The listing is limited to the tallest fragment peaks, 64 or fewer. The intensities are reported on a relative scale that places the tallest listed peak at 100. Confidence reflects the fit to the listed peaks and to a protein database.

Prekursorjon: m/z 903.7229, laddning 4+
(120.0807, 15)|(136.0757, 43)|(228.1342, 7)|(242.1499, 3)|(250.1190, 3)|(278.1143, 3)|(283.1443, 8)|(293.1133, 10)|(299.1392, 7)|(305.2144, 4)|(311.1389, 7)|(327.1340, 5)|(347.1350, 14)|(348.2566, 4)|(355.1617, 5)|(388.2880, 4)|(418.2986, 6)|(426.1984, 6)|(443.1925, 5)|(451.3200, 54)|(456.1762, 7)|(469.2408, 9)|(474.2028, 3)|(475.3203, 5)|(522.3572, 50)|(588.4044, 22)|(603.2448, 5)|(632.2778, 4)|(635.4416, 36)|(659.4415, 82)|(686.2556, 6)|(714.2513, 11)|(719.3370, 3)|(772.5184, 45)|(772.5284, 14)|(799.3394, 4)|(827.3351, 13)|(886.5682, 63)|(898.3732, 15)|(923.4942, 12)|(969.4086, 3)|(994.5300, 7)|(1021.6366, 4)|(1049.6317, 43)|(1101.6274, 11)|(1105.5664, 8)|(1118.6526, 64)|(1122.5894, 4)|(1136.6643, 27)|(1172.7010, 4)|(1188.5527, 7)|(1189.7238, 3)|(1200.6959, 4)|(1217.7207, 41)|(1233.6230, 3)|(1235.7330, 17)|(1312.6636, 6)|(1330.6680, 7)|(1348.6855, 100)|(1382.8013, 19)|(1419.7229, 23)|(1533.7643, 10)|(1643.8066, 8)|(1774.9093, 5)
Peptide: [TMTpro]-LGLALNYSVFYYEIQNAPEQAC[Trioxidation]HLAK[TMTpro] (fairly high, 90%)
Mass error: -0.1 ppm; Explained intensity: 84%; Cleavages seen: 20 of 25; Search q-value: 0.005; From protein: 14-3-3 protein gamma (Ywhag, P61983); Protein positions: 173-198; Organism: Rattus norvegicus; Measured neutral mass: 3610.862 Da; Residues whose order the peaks leave open: Y11-E13, I14-Q15, P18-E19, C22-H23
Assignments:
451.3200	y1+ +K[TMTpro]
522.3572	y2+ +A
635.4416	y3+ +L
923.4942	y5+ +C[Trioxidation]H
994.5300	y6+ +A
1122.5894	y7+ +Q
1348.6855	y9+ +PE
1419.7229	y10+ +A
1533.7643	y11+ +N
1774.9093	y13+ +IQ
418.2986	b1+ +[TMTpro]-L
475.3203	b2+ +G
588.4044	b3+ +L
659.4415	b4+ +A
772.5284	b5+ +L
886.5682	b6+ +N
1049.6317	b7+ +Y
1136.6643	b8+ +S
1235.7330	b9+ +V
1382.8013	b10+ +F
1105.5664	y7-NH3+
1233.6230	y8-H2O+
1330.6680	y9-H2O+
1643.8066	y12-H2O+
1118.6526	b8-H2O+
1217.7207	b9-H2O+
1021.6366	a7+
228.1342	int(LN)
242.1499	int(IQ)
250.1190	int(NY-CO)
278.1143	int(NY)
283.1443	int(FY-CO)
293.1133	int(YE)
299.1392	int(YY-CO)
311.1389	int(FY)
327.1340	int(YY)
355.1617	int(PEQ)
426.1984	int(APEQ)
456.1762	int(YYE)
474.2028	int(FYY)
603.2448	int(FYYE)
714.2513	int(PEQAC[Trioxidation]H)
120.0807	immonium F
136.0757	immonium Y
305.2144	intact tag

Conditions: This sample is of Rattus norvegicus origin. The protein sample was treated with trypsin for digestion. Acquisition instrument: Q Exactive HF.